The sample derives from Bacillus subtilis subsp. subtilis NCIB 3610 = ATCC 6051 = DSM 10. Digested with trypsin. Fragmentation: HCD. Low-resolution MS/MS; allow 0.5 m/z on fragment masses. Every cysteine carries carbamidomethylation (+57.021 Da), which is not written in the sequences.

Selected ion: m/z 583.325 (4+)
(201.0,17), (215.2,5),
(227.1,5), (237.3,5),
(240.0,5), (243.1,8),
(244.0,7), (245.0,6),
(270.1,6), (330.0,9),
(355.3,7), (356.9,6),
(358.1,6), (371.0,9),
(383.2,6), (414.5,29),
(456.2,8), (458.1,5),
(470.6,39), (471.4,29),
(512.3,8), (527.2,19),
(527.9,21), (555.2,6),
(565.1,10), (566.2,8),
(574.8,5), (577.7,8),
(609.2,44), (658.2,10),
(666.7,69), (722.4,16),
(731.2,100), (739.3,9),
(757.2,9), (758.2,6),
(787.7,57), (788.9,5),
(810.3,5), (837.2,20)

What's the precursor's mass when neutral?
The calculation (m/z − 1.00728) × 4 returns 2329.271 Da.

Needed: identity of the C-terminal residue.
Arginine (R)

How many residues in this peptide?
It has 21 residues.

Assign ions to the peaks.
  456.2 y(4)
  371.0 y(7)++ +AGR
  414.5 y(8)++ +S
  470.6 y(9)++ +I
  527.2 y(10)++ +I
  609.2 y(11)++ +Y
  666.7 y(12)++ +D
  731.2 y(13)++ +E
  787.7 y(14)++ +L
  837.2 y(15)++ +V
  201.0 b(2) +SL
  658.2 b(6)
  757.2 b(7) +V
  810.3 y(8)-NH3
  383.2 b(4)-H2O
  512.3 b(5)-H2O
  739.3 b(7)-H2O

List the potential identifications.
1. SLSLEQVLEDYIISAGRPALR - firm

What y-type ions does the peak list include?
y4, y7, y8, y9, y10, y11, y12, y13, y14 and y15.

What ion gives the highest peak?
The ion y(13)++ gives the peak at m/z 731.2; it corresponds to the last 13 residues (EDYIISAGRPALR), charge 2+.

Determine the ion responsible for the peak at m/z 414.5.
Assignment for m/z 414.5: y(8)++, i.e. the last 8 residues (SAGRPALR), charge 2+.